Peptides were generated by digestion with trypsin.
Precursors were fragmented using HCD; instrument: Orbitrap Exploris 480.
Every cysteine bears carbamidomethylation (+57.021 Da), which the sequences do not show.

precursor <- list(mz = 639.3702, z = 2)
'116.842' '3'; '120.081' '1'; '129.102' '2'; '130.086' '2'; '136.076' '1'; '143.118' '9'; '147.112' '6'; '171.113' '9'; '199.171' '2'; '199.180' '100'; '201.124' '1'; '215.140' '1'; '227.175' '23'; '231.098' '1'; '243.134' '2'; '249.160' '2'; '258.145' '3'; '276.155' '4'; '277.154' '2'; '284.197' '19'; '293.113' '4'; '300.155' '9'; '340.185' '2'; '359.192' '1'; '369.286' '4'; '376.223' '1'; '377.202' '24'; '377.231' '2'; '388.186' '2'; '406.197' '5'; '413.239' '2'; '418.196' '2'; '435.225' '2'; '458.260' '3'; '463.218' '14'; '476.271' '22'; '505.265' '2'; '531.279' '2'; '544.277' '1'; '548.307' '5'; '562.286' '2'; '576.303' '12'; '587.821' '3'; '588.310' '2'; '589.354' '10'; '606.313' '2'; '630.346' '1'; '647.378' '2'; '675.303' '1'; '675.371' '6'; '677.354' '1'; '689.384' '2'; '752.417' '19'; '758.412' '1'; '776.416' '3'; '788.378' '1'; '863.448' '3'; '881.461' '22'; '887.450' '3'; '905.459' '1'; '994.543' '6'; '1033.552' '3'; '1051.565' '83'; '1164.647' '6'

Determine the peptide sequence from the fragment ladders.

The neutral mass calculated from the precursor m/z 639.3702 and charge 2+ is 1276.726 Da.

y series, read from the C-terminus, beginning at water plus a proton (19.018):
y1 147.112: +128.094 = K
y2 276.155: +129.043 = E
y3 377.202: +101.047 = T
y4 476.271: +99.069 = V
y5 589.354: +113.083 = L/I
y6 752.417: +163.063 = Y
y7 881.461: +129.044 = E
y8 994.543: +113.082 = L/I
y9 1051.565: +57.022 = G
y10 1164.647: +113.082 = L/I
Beyond the last y ion, up to the whole peptide (MH+): 113.09 = L/I

b series, read from the N-terminus, starting from a proton (1.007):
b2 227.175: +226.168 = maybe L/I + L/I
b3 284.197: +57.022 = G
b(n) 689.384: +405.187 = an unresolved gap

Calculated mass 1276.728 Da; matched peptide LIGLEYIVTEK. The steps do not tell L from I, so the letters chosen there are not shown by the ladders.

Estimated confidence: confident, 99%
Fragment matches: 129.102: y1-H2O+; 130.086: y1-NH3+; 136.076: immonium Y; 143.118: internal IG-CO; 147.112: y1+; 171.113: internal IG; 199.180: a2+; 201.124: internal VT; 215.140: internal LE-CO; 227.175: b2+; 231.098: internal TE; 243.134: internal LE; 249.160: internal YI-CO; 258.145: y2-H2O+; 276.155: y2+; 277.154: internal YI; 284.197: b3+; 293.113: internal EY; 300.155: internal GLE; 359.192: y3-H2O+; 376.223: internal YIV; 377.202: y3+; 388.186: internal LEY-H2O; 406.197: internal LEY; 413.239: internal IGLE; 458.260: y4-H2O+; 463.218: internal GLEY; 476.271: y4+; 505.265: internal EYIV; 589.354: y5+; 689.384: b6+; 752.417: y6+; 863.448: y7-H2O+; 881.461: y7+; 994.543: y8+; 1033.552: y9-H2O+; 1051.565: y9+; 1164.647: y10+